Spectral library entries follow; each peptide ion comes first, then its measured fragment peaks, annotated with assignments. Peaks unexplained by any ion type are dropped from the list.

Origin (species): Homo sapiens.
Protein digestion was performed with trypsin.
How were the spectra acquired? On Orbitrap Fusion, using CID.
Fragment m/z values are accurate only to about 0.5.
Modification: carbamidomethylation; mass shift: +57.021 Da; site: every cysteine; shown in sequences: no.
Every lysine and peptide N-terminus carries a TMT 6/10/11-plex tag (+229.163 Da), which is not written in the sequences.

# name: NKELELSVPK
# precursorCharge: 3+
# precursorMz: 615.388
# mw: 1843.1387
mass/charge;height;annotation
772.4;11;y5
686.6;55;b8++
659.3;18;y4
637.2;82;b7++
628.1;44;b7-H2O++
593.3;47;b6++
537.3;70;b5++
474.4;22;y2 isotope
473.3;100;y2
472.3;13;b4++
415.9;29;b3++
376.3;22;y1
$$$$
P(correct): 99%